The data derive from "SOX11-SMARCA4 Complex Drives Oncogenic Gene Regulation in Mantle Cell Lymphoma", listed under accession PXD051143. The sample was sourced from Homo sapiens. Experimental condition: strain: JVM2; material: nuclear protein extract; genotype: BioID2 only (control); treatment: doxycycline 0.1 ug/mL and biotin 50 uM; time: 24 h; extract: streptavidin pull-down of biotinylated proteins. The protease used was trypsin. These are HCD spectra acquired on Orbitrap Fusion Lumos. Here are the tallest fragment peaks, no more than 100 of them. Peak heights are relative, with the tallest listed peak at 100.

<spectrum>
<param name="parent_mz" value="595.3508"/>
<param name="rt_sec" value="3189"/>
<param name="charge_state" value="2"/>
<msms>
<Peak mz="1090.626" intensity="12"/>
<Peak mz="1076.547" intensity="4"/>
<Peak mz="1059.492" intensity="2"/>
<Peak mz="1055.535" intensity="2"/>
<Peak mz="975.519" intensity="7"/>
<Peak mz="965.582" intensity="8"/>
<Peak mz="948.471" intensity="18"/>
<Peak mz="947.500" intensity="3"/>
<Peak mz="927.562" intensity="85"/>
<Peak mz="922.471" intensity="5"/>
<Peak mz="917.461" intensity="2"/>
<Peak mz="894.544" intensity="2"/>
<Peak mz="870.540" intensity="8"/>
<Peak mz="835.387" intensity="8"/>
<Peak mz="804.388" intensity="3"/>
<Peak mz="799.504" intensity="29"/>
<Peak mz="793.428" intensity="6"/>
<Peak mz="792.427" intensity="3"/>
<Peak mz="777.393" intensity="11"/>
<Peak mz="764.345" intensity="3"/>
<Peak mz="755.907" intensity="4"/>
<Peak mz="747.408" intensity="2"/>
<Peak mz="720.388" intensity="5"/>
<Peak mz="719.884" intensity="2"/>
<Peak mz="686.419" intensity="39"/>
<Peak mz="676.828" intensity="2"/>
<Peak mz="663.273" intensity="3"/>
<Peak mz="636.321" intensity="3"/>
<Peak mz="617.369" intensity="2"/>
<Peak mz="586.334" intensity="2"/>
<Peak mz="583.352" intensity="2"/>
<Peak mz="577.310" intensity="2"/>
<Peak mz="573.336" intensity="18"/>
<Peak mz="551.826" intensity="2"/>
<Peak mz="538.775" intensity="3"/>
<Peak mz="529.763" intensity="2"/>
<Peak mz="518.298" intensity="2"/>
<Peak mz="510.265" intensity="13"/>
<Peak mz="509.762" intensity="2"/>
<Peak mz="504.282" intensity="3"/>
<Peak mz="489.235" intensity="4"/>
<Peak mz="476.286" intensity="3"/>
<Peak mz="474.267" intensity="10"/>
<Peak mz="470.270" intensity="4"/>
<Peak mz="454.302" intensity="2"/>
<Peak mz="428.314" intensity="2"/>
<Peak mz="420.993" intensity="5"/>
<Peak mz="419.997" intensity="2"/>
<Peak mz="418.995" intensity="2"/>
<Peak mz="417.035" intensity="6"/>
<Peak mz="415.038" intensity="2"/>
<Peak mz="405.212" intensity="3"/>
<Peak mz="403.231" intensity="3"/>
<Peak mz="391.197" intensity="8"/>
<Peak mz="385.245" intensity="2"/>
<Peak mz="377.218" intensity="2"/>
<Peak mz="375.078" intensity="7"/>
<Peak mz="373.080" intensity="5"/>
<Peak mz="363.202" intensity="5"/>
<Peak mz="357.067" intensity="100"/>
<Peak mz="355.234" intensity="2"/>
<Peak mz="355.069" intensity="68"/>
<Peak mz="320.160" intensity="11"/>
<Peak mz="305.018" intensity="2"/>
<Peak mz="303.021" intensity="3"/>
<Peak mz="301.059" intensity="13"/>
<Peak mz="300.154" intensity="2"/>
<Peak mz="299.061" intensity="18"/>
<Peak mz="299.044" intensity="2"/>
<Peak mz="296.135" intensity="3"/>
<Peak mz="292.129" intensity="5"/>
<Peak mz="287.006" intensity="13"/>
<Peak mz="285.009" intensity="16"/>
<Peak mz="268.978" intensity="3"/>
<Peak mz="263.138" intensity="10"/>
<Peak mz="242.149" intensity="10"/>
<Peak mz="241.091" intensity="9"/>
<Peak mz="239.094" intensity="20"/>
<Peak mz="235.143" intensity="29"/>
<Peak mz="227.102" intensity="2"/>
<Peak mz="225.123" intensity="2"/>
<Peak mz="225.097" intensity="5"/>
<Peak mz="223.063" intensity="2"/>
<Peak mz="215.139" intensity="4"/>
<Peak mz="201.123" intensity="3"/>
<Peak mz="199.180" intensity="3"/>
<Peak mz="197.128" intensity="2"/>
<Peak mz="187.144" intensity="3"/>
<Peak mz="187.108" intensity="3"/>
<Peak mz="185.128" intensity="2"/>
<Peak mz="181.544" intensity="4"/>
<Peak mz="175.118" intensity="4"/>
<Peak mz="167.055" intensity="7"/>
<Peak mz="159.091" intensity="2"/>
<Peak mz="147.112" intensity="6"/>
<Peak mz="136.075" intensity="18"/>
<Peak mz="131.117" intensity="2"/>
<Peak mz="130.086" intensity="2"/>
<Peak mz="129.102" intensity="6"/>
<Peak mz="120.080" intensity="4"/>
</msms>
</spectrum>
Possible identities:
* VYGAILVAVER - 99%
Mods: none; Molecular formula: C55H92N14O15; Precursor mass error: +0.3 ppm; Bond coverage: 9 of 10; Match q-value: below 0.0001; Protein match: TAF6-like RNA polymerase II p300/CBP-associated factor-associated factor 65 kDa subunit 6L (TAF6L, Q9Y6J9); Position in protein: 358-368; Protein's organism: Homo sapiens; Precursor neutral mass: 1188.687 Da; Order taken from the database: V9-E10
Matched peaks: 175.118 [y(1)+ +R] | 403.231 [y(3)+ +VE] | 474.267 [y(4)+ +A] | 573.336 [y(5)+ +V] | 686.419 [y(6)+ +L] | 799.504 [y(7)+ +I] | 870.540 [y(8)+ +A] | 927.562 [y(9)+ +G] | 1090.626 [y(10)+ +Y] | 263.138 [b(2)+ +VY] | 320.160 [b(3)+ +G] | 391.197 [b(4)+ +A] | 504.282 [b(5)+ +I] | 617.369 [b(6)+ +L] | 235.143 [a(2)+] | 363.202 [a(4)+] | 476.286 [a(5)+] | 242.149 [GAI internal] | 292.129 [YGA internal] | 300.154 [AVE internal] | 355.234 [GAIL internal] | 405.212 [YGAI internal] | 136.075 [immonium Y]